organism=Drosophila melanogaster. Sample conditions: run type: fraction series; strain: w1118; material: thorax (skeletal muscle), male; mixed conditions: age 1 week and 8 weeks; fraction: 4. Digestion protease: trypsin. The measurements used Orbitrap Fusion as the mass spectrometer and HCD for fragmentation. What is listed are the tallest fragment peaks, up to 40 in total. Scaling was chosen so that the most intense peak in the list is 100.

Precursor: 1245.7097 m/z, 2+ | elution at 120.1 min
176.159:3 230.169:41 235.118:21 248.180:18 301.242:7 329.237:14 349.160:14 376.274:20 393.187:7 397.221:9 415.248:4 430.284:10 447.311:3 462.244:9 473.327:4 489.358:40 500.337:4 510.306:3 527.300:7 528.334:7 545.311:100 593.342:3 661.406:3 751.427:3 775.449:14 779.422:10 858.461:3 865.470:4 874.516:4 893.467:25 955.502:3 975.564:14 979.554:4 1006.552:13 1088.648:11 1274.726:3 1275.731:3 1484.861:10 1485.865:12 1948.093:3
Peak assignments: b3 545.311, whole tag 230.169, y2 489.358, b6 893.467, internal-PH 235.118, y1 376.274, y5 775.449, b1 329.237, internal-PHN 349.160, y7 975.564, b7 1006.552, y11 isotope 1485.865, y8 1088.648, y11 1484.861, b5 779.422, b2 430.284, internal-PLW 397.221, internal-PHNL 462.244, a1 301.242, b3-H2O 527.300, y6 874.516, a6 865.470, y9 isotope 1275.731, a5 751.427, y4 661.406, y9 1274.726, internal-LPLW 510.306
Best candidate: [+229.1629]-VTDPHNLPLWLTVNGDLK[+229.1629]
Chance of being right: 0.99
Mods: a TMT 6/10/11-plex tag on the N-terminus and a TMT 6/10/11-plex tag on K18
Elemental formula: C109[13C]8H186N26[15N]2O31
Monoisotopic mass: 2489.4048 Da
Error: +0.0 ppm
Backbone bonds with an ion: 14 of 17
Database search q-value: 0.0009